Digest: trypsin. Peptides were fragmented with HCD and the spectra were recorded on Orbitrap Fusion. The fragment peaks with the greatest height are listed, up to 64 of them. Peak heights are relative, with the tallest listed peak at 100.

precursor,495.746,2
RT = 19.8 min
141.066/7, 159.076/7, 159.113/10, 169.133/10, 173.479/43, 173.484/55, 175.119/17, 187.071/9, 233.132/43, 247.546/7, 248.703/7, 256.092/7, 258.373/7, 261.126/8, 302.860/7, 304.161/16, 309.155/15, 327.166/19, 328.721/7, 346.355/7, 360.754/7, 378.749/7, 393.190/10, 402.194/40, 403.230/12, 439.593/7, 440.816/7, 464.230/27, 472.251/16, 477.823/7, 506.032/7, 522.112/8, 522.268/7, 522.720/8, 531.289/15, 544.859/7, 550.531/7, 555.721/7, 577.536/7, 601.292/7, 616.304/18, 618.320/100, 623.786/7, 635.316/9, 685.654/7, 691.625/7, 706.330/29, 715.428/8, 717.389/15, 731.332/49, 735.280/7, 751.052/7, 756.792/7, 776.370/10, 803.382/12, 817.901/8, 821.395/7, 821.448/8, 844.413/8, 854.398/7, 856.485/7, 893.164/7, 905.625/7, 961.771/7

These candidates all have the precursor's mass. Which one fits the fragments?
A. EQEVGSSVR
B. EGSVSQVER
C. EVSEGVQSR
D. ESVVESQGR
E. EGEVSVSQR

Pick B, EGSVSQVER.

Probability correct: 99%
Peaks accounted for: 175.119 = y1 | 304.161 = y2 | 403.230 = y3 | 531.289 = y4 | 618.320 = y5 | 717.389 = y6 | 187.071 = b2 | 601.292 = y5-NH3 | 844.413 = y8-NH3 | 256.092 = b3-H2O | 159.076 = a2